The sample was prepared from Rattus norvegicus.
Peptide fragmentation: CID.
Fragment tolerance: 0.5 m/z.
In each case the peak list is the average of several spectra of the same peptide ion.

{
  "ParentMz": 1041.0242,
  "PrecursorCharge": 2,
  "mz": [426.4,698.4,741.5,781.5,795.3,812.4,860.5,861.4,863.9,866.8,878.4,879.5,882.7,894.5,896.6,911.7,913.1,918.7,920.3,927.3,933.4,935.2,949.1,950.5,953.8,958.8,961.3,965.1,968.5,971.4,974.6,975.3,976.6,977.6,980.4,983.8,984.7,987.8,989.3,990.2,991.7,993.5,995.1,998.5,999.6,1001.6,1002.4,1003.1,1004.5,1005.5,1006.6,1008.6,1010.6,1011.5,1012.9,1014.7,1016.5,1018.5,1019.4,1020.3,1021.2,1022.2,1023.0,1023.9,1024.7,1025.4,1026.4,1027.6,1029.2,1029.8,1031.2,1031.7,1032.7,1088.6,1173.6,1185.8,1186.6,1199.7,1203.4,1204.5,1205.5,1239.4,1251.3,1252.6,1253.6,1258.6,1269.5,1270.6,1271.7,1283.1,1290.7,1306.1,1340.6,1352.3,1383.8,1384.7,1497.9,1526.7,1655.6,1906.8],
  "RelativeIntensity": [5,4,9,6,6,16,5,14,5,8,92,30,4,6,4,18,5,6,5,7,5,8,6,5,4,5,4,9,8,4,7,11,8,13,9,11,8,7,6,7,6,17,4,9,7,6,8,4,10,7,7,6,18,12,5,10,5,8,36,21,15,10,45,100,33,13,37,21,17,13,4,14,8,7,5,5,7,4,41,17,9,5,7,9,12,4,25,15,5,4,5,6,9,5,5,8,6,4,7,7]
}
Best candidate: NLKEVLDYIDHSVENHR (prob. 99%)
Modifications: none; Share of listed intensity explained: 29%; Bonds covered: 8 of 16; Protein match: Cytochrome P450 2B3 (Cyp2b3, P13107); Protein positions: 237-253; Organism: Rattus norvegicus; Order not shown by the fragments: N1-L6, Y8-I9, S12-V13, N15-H16
What each peak is:
m/z 878.4: y7
m/z 1203.4: b10
m/z 879.5: y7 isotope
m/z 1269.5: y10
m/z 1204.5: b10 isotope
m/z 993.5: y8
m/z 812.4: b7
m/z 1270.6: y10 isotope
m/z 861.4: y7-17
m/z 741.5: y6
m/z 1252.6: y10-17
m/z 1340.6: b11
m/z 1384.7: y11
m/z 1186.6: b10-17
m/z 1088.6: b9
m/z 1906.8: b16
m/z 1655.6: b14
m/z 795.3: b7-17
m/z 860.5: y7-18
m/z 1526.7: b13